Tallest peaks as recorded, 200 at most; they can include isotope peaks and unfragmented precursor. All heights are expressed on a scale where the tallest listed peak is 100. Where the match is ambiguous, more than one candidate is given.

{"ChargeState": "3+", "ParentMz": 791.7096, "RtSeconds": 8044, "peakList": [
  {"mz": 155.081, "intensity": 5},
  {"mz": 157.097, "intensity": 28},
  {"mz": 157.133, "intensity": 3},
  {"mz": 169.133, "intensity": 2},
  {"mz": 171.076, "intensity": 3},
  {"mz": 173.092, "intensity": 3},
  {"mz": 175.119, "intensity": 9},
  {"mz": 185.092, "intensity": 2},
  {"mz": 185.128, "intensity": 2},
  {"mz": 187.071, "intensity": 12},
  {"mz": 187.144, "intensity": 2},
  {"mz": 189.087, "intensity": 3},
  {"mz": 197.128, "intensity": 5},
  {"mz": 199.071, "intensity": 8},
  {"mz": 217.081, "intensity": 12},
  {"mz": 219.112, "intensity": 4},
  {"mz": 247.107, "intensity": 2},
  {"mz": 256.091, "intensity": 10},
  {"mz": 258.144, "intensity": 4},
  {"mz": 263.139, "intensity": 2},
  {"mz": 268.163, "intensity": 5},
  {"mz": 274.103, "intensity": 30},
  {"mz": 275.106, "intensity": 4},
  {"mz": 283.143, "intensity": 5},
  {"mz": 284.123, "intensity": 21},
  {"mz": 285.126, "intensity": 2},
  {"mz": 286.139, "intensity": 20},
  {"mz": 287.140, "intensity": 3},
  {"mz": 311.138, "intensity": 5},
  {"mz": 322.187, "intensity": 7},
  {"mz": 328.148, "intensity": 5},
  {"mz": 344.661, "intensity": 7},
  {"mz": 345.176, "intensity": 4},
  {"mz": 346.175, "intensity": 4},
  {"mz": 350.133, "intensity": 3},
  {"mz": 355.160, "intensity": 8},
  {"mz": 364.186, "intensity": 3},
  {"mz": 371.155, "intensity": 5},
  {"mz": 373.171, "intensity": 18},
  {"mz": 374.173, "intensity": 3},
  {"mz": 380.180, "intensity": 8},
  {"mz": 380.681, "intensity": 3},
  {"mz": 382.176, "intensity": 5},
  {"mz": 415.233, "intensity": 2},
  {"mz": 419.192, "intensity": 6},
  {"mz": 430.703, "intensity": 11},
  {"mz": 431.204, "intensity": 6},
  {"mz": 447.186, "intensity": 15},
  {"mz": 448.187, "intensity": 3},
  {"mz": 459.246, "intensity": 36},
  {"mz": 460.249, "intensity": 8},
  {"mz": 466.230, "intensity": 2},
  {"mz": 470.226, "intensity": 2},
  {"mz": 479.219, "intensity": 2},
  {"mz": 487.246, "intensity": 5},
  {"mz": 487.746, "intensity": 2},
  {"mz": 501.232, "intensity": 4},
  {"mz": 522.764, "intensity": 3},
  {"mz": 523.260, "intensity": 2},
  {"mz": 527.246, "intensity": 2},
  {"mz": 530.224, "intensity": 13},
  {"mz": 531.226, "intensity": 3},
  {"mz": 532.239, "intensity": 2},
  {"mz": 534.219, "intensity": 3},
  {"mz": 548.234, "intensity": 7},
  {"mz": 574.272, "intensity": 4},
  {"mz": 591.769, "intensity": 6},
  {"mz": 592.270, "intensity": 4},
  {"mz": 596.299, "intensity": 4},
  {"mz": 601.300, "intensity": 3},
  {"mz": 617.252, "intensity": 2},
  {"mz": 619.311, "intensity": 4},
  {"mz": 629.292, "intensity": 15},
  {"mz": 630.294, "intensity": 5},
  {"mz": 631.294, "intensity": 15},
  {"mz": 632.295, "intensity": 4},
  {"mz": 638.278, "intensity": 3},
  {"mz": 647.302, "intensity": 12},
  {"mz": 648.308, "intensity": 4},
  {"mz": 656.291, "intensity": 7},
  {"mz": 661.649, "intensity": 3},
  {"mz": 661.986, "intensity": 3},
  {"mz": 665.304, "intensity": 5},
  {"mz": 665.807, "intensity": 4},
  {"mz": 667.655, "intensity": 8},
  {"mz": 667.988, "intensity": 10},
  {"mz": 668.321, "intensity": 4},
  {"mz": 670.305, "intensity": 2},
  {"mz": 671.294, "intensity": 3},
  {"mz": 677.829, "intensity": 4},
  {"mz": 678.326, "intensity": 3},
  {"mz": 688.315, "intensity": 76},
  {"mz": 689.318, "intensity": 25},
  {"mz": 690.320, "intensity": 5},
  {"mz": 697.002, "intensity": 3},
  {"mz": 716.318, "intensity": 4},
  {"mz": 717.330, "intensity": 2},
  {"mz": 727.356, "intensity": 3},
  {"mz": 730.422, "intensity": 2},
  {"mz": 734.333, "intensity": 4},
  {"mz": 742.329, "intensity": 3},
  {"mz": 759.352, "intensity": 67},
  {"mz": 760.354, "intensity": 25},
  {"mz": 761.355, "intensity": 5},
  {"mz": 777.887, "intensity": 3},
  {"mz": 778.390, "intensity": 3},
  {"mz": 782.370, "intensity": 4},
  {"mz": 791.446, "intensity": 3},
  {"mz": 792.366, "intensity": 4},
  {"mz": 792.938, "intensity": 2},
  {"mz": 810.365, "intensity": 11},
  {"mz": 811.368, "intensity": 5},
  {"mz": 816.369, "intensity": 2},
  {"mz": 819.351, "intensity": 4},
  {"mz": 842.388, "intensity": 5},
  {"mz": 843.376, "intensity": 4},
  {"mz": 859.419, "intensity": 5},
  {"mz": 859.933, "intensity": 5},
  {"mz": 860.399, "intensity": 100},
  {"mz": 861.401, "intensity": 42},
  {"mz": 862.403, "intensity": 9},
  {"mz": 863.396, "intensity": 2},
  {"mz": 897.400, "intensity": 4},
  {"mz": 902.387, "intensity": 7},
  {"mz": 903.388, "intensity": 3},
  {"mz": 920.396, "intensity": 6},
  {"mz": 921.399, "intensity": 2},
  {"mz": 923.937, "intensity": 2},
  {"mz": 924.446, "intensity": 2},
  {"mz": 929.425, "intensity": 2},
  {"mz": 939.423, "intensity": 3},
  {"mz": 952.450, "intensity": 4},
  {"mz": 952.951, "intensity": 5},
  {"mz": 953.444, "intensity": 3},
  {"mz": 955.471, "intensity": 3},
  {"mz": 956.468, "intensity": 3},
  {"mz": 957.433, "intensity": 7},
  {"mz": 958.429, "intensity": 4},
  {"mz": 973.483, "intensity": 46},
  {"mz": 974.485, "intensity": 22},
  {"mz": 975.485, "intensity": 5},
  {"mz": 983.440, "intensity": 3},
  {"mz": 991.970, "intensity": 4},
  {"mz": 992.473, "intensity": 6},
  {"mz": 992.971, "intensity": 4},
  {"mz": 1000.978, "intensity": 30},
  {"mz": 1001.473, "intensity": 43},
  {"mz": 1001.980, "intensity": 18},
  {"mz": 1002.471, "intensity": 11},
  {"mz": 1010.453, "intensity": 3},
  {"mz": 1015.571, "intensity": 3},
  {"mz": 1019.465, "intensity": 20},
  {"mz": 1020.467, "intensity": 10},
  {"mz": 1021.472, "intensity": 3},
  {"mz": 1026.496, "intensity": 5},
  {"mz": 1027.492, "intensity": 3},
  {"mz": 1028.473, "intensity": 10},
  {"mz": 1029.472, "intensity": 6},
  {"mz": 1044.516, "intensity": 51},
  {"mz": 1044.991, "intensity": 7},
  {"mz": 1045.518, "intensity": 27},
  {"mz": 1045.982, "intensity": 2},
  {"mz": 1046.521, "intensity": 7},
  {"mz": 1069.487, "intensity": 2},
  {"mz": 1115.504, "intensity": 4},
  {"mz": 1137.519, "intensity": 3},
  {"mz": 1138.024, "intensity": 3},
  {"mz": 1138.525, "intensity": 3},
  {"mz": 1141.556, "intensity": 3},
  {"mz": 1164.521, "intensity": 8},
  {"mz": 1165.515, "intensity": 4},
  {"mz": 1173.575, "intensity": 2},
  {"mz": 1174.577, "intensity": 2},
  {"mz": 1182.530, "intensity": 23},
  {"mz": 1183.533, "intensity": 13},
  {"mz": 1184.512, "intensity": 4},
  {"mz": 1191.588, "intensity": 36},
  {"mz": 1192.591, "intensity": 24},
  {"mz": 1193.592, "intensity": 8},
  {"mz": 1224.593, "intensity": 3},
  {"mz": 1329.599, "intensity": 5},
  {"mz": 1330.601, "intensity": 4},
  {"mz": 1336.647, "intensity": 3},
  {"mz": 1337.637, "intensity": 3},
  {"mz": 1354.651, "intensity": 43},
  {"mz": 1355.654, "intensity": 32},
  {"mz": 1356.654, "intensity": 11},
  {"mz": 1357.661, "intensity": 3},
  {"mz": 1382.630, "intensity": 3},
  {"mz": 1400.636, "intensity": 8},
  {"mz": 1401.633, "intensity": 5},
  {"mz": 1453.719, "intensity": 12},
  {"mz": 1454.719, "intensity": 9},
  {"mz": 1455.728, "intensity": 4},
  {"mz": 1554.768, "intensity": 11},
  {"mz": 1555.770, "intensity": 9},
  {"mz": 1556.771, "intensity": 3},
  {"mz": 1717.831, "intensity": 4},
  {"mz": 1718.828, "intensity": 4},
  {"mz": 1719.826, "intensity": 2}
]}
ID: VGESPGEYTVYFALTAGGDHFR
Match confidence: very strong, 99%
Alternatives: -
PTMs: none | Molecular formula: C108H153N27O34 | Monoisotopic mass: 2372.1073 Da | Error: -0.1 ppm | Cleavages seen: 21 of 21 | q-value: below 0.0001 | Source protein: Uncharacterized lipoprotein aq_1262 (aq_1262, O67301) | Neutral mass: 2372.107 Da | Residues the ladder does not order: none
Ions assigned: y1 = 175.119; y2 = 322.187; y3 = 459.246; y4 = 574.272; y5 = 631.294; y6 = 688.315; y6²⁺ = 344.661; y7 = 759.352; y7²⁺ = 380.180; y8 = 860.399; y8²⁺ = 430.703; y9 = 973.483; y9²⁺ = 487.246; y10 = 1044.516; y10²⁺ = 522.764; y11 = 1191.588; y11²⁺ = 596.299; y12 = 1354.651; y12²⁺ = 677.829; y13 = 1453.719; y14 = 1554.768; y14²⁺ = 777.887; y15 = 1717.831; y15²⁺ = 859.419; y16²⁺ = 923.937; y17²⁺ = 952.450; y18²⁺ = 1000.978; y21²⁺ = 1137.519; b2 = 157.097; b3 = 286.139; b4 = 373.171; b5 = 470.226; b6 = 527.246; b7 = 656.291; b8 = 819.351; b9 = 920.396; b10 = 1019.465; b11 = 1182.530; b12 = 1329.599; b13 = 1400.636; y6-H2O = 670.305; y6-NH3 = 671.294; y7-NH3 = 742.329; y8-H2O = 842.388; y8-NH3 = 843.376; y9-H2O = 955.471; y11-H2O = 1173.575; y12-H2O = 1336.647; y18-H2O²⁺ = 991.970; b4-H2O = 355.160; b7-H2O = 638.278; b9-H2O = 902.387; b11-H2O = 1164.521; b13-H2O = 1382.630; a3 = 258.144; a4 = 345.176; internal PG = 155.081; internal AL-CO = 157.133; internal TA = 173.092; internal SP = 185.092; internal AL = 185.128; internal GE = 187.071; internal ES-CO = 189.087; internal ES-H2O = 199.071; internal ES = 217.081; internal FA = 219.112; internal GES-H2O = 256.091; internal VY = 263.139; internal GES = 274.103; internal YF-CO = 283.143; internal PGE = 284.123; internal YF = 311.138; internal YTV-H2O = 346.175; internal GEY = 350.133; internal YTV = 364.186; internal GESP = 371.155; internal YFA = 382.176; internal PGEY = 447.186; internal PGEYT = 548.234; internal PGEYTV = 647.302; internal GES isotope = 275.106; internal PGE isotope = 285.126; b3 isotope = 287.140; b4 isotope = 374.173; y7²⁺ isotope = 380.681; y8²⁺ isotope = 431.204; internal PGEY isotope = 448.187; y3 isotope = 460.249; y9²⁺ isotope = 487.746; y5 isotope = 632.295; internal PGEYTV isotope = 648.308; y12²⁺ isotope = 678.326; y6 isotope = 689.318; y6 2nd isotope = 690.320; y7 isotope = 760.354; y7 2nd isotope = 761.355; y14²⁺ isotope = 778.390; y8 isotope = 861.401; y8 2nd isotope = 862.403; b9-H2O isotope = 903.388; b9 isotope = 921.399; y16²⁺ isotope = 924.446; y17²⁺ isotope = 952.951; y17²⁺ 2nd isotope = 953.444; y9-H2O isotope = 956.468; y9 isotope = 974.485; y9 2nd isotope = 975.485; y18-H2O²⁺ isotope = 992.473; y18-H2O²⁺ 2nd isotope = 992.971; y18²⁺ isotope = 1001.473; y18²⁺ 2nd isotope = 1001.980; b10 isotope = 1020.467; b10 2nd isotope = 1021.472; y10 isotope = 1045.518; y10 2nd isotope = 1046.521; y21²⁺ isotope = 1138.024; y21²⁺ 2nd isotope = 1138.525; b11-H2O isotope = 1165.515; y11-H2O isotope = 1174.577; b11 isotope = 1183.533; y11 isotope = 1192.591; y11 2nd isotope = 1193.592; b12 isotope = 1330.601; y12 isotope = 1355.654; y12 2nd isotope = 1356.654; y12 3rd isotope = 1357.661; b13 isotope = 1401.633; y13 isotope = 1454.719; y13 2nd isotope = 1455.728; y14 isotope = 1555.770; y14 2nd isotope = 1556.771; y15 isotope = 1718.828; y15 2nd isotope = 1719.826

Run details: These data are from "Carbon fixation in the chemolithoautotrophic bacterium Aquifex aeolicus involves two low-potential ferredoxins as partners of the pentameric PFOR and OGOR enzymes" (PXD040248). Species of origin: Aquifex aeolicus. Conditions of this sample: strain: VF5; material: cells; medium: SME mineral medium with thiosulfate under H2/CO2; time: late exponential phase; extract: total protein extract (5% SDS), S-Trap digestion. The proteins were cleaved with trypsin. Note that the data were acquired on Q Exactive with HCD fragmentation.